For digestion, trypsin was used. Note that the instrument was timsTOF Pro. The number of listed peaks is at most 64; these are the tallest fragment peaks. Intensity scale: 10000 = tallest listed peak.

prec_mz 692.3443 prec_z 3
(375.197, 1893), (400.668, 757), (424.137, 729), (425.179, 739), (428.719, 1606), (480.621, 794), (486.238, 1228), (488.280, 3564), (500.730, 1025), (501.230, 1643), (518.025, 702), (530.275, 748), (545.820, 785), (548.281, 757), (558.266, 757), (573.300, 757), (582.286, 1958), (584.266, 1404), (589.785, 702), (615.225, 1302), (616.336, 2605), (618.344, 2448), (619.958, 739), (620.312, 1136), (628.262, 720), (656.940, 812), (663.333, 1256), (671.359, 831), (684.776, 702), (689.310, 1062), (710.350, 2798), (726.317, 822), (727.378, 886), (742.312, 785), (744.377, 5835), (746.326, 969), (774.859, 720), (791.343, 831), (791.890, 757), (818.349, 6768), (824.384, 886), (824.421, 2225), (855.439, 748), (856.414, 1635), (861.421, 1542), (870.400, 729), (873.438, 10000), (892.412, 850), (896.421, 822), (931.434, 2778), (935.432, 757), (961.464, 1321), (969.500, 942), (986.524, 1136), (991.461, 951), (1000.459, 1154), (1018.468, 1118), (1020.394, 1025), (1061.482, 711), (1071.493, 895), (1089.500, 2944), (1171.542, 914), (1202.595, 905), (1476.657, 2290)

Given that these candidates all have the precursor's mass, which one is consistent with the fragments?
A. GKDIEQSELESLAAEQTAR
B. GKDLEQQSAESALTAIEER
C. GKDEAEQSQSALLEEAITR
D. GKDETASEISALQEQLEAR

Best fit: D

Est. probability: 99%
Assignments: 375.20 -> y3 | 488.28 -> y4 | 500.73 -> b10-H2O^2+ | 584.27 -> b6-H2O | 616.34 -> y5 | 689.31 -> b7 | 727.38 -> y6-H2O | 818.35 -> b8 | 856.41 -> y7-NH3 | 873.44 -> y7 | 931.43 -> b9 | 969.50 -> y8-NH3 | 986.52 -> y8 | 1000.46 -> b10-H2O | 1018.47 -> b10 | 1071.49 -> b11-H2O | 1089.50 -> b11 | 1202.60 -> b12